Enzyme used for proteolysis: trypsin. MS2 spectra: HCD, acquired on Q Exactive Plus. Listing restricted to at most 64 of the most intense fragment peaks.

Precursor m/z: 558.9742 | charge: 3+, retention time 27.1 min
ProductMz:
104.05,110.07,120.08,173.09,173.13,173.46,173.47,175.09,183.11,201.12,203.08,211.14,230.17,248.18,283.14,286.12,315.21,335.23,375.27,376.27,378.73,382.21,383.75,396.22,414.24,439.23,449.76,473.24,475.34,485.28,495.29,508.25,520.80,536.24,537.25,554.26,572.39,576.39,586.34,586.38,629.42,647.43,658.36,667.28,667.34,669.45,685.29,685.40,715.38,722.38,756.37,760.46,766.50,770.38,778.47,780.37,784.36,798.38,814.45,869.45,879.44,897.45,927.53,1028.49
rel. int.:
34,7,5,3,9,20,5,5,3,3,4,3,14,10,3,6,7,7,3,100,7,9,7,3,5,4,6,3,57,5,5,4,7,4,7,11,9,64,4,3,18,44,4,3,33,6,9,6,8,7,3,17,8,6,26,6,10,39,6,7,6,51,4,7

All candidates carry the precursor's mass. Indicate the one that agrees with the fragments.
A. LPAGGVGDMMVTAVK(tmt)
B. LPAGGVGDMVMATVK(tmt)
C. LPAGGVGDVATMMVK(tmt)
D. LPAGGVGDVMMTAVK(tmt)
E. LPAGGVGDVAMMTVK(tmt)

Answer: B, LPAGGVGDMVMATVK(tmt). Series b and y, matched ions: 9 for A, 12 for B, 6 for C, 10 for D and 7 for E.

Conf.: 99%
Fragment assignments: 376.27: y1, 475.34: y2, 576.39: y3, 647.43: y4, 778.47: y5, 211.14: b2, 396.22: b5, 495.29: b6, 667.34: b8, 798.38: b9, 897.45: b10, 1028.49: b11, 629.42: y4-H2O, 315.21: y4-H2O^2+, 760.46: y5-H2O, 780.37: b9-H2O, 879.44: b10-H2O, 770.38: a9, 869.45: a10, 173.09: int AT, 173.13: int TV-CO, 175.09: int MA-CO, 183.11: int TV-H2O, 201.12: int TV, 203.08: int MA, 283.14: int PAGG, 382.21: int PAGGV, 439.23: int PAGGVG, 104.05: M immonium, 230.17: cleaved tag